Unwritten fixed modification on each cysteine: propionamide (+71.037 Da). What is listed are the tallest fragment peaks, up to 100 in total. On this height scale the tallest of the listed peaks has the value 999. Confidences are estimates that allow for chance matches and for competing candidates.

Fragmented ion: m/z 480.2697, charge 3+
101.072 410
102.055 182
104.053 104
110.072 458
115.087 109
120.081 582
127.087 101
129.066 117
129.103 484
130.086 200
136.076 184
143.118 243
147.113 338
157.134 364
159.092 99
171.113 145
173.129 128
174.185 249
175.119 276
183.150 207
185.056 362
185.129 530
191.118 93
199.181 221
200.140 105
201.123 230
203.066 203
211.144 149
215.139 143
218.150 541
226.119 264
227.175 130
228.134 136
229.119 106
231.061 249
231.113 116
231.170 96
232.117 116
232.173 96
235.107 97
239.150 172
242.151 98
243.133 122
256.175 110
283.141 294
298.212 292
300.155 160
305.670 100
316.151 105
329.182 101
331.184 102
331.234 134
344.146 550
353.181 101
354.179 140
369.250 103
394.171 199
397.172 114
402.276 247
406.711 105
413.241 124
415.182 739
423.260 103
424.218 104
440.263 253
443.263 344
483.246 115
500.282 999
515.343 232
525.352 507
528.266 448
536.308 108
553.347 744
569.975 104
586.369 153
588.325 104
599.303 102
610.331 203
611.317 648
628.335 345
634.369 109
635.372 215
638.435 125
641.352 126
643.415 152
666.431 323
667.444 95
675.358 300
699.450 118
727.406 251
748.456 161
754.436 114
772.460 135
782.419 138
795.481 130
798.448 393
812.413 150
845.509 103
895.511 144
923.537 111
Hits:
* DDLALIAVQGPQAK (0.99)
Modified residues: none; Elemental formula: C63H107N17O21; Intensity explained: 39%; Bond coverage: 10 of 13; Observed mass: 1437.787 Da; Stretches of unproven order: V8-Q9, P11-Q12
Annotation: y5 at 500.282; b4 at 415.182; y6-NH3 at 611.317; b3 at 344.146; y2 at 218.150; y1-H2O at 129.103; b5 at 528.266; Q immonium at 101.072; y8 at 798.448; y4 at 443.263; y1 at 147.113; internal QGP at 283.141; internal LAL at 298.212; y7 at 727.406; b2 at 231.061; y2-NH3 at 201.123; a2 at 203.066; y1-NH3 at 130.086; internal DLA at 300.155; internal GPQA at 354.179; b6 at 641.352; internal DLAL at 413.241; b4-H2O at 397.172; y2-H2O at 200.140; a3 at 316.151; internal ALIA at 369.250; y3-NH3 at 329.182
Likely also present: VRPSILEQIAIAK (3+), giving b2 at 256.175; y3 at 331.234; b4 at 440.263; b5 at 553.347; y6 at 643.415; b6 at 666.431; y7 at 772.460; b8 at 923.537

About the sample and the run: Enzyme: trypsin. The instrument in this experiment was Q Exactive.